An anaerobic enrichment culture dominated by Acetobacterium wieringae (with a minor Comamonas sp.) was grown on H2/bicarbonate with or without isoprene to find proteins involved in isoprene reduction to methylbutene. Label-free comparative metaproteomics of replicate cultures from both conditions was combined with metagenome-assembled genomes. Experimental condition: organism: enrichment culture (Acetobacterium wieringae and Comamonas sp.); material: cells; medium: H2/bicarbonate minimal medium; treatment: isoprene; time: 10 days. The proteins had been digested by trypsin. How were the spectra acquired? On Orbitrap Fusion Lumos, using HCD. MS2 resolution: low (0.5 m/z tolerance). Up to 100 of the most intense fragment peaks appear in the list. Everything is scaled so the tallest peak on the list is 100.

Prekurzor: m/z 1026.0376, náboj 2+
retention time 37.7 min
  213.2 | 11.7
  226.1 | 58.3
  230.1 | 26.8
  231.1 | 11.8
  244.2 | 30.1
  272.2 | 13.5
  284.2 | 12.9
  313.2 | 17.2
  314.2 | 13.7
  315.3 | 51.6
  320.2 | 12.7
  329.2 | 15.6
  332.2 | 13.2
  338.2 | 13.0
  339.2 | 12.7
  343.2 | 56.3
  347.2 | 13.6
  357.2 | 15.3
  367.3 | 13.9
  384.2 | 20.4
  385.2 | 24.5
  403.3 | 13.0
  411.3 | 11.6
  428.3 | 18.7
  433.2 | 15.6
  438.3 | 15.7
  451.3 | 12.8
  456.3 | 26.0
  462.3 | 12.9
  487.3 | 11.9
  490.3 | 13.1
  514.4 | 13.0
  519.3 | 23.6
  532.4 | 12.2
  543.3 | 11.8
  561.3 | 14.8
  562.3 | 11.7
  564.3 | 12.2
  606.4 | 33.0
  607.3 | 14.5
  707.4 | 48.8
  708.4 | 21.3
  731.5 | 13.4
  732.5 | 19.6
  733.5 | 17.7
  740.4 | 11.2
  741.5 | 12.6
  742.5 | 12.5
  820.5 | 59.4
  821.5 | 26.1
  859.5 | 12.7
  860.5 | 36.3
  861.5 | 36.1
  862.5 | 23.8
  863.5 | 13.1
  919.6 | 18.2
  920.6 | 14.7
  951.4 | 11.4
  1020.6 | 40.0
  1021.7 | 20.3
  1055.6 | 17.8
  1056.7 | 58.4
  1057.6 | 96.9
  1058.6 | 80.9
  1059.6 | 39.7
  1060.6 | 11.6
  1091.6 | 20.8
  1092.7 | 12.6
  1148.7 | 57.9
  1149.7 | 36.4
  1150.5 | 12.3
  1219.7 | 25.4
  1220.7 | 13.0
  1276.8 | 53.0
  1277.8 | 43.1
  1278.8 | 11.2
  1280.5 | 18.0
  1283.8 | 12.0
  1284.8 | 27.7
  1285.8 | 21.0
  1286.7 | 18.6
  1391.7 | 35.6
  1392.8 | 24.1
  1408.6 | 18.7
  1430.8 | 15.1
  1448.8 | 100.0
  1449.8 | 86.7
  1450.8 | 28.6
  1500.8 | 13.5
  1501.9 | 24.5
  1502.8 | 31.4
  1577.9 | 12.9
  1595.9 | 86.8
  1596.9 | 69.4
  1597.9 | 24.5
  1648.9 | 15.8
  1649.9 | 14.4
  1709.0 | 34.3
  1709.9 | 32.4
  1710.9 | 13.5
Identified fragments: 226.1 = b3-H2O | 244.2 = b3 | 315.3 = a4 | 343.2 = b4 | 347.2 = y3 | 428.3 = a5 | 438.3 = b5-H2O | 456.3 = b5 | 462.3 = y4 | 519.3 = y5 | 606.4 = y6 | 607.3 = y6 M+1 | 707.4 = y7 | 708.4 = y7 M+1 | 820.5 = y8 | 821.5 = y8 M+1 | 919.6 = y9 | 1020.6 = y10 | 1021.7 = y10 M+1 | 1091.6 = y11 | 1092.7 = y11 M+1 | 1148.7 = y12 | 1149.7 = y12 M+1 | 1219.7 = y13 | 1220.7 = y13 M+1 | 1276.8 = y14 | 1277.8 = y14 M+1 | 1391.7 = y15 | 1392.8 = y15 M+1 | 1448.8 = y16 | 1449.8 = y16 M+1 | 1577.9 = y17-H2O | 1595.9 = y17 | 1596.9 = y17 M+1 | 1709.0 = y18 | 1709.9 = y18 M+1
Putative peptide: ATAVLFGDGAGATVLTSGDSLK
Probability correct: 99%
Mods: none; Elemental formula: C89H147N23O32; Theoretical neutral mass: 2050.0582 Da